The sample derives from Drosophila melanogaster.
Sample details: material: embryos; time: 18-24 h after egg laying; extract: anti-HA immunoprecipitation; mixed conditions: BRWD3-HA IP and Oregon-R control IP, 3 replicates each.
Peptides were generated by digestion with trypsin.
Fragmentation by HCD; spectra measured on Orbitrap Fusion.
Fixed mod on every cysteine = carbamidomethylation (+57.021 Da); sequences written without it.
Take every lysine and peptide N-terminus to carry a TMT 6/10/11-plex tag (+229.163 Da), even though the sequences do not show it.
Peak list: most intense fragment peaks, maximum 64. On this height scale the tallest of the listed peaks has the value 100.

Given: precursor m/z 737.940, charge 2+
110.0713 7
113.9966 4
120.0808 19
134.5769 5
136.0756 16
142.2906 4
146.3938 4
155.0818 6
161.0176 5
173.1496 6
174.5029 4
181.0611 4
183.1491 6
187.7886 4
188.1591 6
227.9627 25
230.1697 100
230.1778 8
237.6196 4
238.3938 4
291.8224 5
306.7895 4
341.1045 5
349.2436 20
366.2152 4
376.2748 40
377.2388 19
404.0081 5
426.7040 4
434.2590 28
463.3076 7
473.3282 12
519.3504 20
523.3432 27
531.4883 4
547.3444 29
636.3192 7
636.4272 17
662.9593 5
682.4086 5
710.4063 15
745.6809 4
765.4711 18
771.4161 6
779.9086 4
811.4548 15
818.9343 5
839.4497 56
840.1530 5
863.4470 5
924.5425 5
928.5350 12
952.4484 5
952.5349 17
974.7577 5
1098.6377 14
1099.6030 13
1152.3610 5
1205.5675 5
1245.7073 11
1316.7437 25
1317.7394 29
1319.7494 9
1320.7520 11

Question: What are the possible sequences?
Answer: FGLYELFK
Certainty: secure, 99%

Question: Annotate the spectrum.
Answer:
120.0808 imm. F
136.0756 imm. Y
230.1697 whole tag
349.2436 a1
376.2748 y1
377.2388 b1
434.2590 b2
519.3504 a3
523.3432 y2
547.3444 b3
636.4272 y3
682.4086 a4
710.4063 b4
765.4711 y4
811.4548 a5
839.4497 b5
924.5425 a6
928.5350 y5
952.5349 b6
1098.6377 y7
1099.6030 b7

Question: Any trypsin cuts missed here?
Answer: Missed sites: 0.

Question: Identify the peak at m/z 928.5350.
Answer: The signal at m/z 928.5350 is annotated y5: the last 5 residues (YELFK), charge 1+.